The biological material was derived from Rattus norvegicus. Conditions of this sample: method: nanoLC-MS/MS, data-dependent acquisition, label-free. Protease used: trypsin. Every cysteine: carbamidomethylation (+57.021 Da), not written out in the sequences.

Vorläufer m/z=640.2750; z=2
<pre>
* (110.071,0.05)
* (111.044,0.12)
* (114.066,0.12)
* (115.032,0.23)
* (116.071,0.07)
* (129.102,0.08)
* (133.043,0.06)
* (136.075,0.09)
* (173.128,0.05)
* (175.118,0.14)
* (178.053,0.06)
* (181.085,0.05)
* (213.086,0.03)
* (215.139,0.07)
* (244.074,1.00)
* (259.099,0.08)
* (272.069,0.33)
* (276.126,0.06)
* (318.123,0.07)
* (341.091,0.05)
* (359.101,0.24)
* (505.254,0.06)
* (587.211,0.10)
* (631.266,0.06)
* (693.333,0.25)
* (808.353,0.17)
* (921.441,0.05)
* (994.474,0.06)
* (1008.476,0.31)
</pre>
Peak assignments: [(133.043, "a1"), (175.118, "y1"), (244.074, "a2"), (272.069, "b2"), (318.123, "y2-NH3"), (341.091, "b3-H2O"), (359.101, "b3"), (505.254, "y4"), (587.211, "b5"), (631.266, "precursor-H2O++"), (693.333, "y6"), (808.353, "y7"), (921.441, "y8"), (1008.476, "y9")]
Candidate: CE[Dehydrated]SLDSTGLCR (prob. 90%)
Calculated mass: 1278.5333 Da
Explained intensity: 70%
Bond coverage: 6 of 10
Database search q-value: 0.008
Observed mass: 1278.535 Da
Stretches of unproven order: C1-E2, S6-T7, G8-C10